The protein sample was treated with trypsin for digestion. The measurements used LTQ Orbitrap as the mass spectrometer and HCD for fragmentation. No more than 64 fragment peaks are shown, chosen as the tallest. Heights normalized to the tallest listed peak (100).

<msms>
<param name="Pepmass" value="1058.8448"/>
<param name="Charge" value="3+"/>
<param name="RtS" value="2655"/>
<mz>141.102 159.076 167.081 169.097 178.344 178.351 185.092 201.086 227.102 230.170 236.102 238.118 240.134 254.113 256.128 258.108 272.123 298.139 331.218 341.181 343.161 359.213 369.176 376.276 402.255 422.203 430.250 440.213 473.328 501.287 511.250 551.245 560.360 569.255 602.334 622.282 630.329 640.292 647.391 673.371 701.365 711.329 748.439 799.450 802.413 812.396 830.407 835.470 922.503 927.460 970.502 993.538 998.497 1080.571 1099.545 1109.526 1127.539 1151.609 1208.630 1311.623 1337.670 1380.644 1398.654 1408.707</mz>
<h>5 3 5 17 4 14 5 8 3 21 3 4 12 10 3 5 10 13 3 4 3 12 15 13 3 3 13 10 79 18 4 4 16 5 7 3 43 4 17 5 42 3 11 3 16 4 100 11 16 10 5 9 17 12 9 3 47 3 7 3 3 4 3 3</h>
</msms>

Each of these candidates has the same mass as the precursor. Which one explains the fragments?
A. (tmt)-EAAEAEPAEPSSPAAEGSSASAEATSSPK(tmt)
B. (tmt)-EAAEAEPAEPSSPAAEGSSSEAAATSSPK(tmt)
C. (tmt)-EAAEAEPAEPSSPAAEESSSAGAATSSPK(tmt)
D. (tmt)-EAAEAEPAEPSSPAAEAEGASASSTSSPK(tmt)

(D)
Matched b and y ion counts: 17 for A, 17 for B, 17 for C and 24 for D.

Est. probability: 99%
Assigned peaks:
* 376.276 = y1
* 473.328 = y2
* 560.360 = y3
* 647.391 = y4
* 748.439 = y5
* 835.470 = y6
* 922.503 = y7
* 993.538 = y8
* 1080.571 = y9
* 1151.609 = y10
* 1208.630 = y11
* 1337.670 = y12
* 1408.707 = y13
* 359.213 = b1
* 430.250 = b2
* 501.287 = b3
* 630.329 = b4
* 701.365 = b5
* 830.407 = b6
* 927.460 = b7
* 998.497 = b8
* 1127.539 = b9
* 1311.623 = b11
* 1398.654 = b12
* 812.396 = b6-H2O
* 1109.526 = b9-H2O
* 1380.644 = b12-H2O
* 331.218 = a1
* 402.255 = a2
* 602.334 = a4
* 673.371 = a5
* 802.413 = a6
* 970.502 = a8
* 1099.545 = a9
* 141.102 = internal-PA-CO
* 159.076 = internal-AS
* 167.081 = internal-PS-H2O
* 169.097 = internal-PA
* 185.092 = internal-PS
* 201.086 = internal-AE
* 227.102 = internal-EP
* 238.118 = internal-SPA-H2O
* 240.134 = internal-PAA
* 254.113 = internal-AAE-H2O
* 256.128 = internal-SPA
* 258.108 = internal-AEG
* 272.123 = internal-AAE
* 298.139 = internal-AEP
* 343.161 = internal-AAEA
* 369.176 = internal-AEPA
* 440.213 = internal-PSSPA
* 511.250 = internal-PSSPAA
* 569.255 = internal-PAEPSS
* 230.170 = tag ion